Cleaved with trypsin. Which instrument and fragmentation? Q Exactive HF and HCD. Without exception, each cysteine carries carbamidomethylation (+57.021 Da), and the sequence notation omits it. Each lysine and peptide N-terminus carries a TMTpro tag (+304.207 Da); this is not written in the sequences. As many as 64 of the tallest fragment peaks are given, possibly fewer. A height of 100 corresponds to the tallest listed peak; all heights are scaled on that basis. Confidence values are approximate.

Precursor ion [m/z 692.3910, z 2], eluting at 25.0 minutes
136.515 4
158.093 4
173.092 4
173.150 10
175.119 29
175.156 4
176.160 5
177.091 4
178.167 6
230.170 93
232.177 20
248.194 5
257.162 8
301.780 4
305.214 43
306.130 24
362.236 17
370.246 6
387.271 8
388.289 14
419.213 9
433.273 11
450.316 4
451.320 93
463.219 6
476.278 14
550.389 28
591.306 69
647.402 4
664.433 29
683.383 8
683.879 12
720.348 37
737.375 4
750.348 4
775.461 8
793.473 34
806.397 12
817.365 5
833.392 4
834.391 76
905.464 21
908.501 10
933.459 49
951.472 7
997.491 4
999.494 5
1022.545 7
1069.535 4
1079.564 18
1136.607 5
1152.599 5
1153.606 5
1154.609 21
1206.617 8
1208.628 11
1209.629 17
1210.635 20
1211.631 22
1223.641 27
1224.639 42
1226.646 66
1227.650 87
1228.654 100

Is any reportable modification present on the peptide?
No modification to report.

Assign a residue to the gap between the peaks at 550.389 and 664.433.
The interval measures 114.044 and matches asparagine (N), residue mass 114.043.

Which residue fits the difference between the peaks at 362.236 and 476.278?
Observed 114.042, residue mass 114.043, matched to asparagine (N).

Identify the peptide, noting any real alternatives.
GNDENVK [99%]

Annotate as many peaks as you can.
305.214 intact tag, 362.236 b1, 451.320 y1, 476.278 b2, 550.389 y2, 591.306 b3, 647.402 y3-NH3, 664.433 y3, 683.383 precursor-H2O²⁺, 683.879 precursor-NH3²⁺, 720.348 b4, 775.461 y4-H2O, 793.473 y4, 806.397 a5, 817.365 b5-NH3, 834.391 b5, 905.464 a6, 908.501 y5, 933.459 b6, 1022.545 y6

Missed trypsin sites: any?
No, none.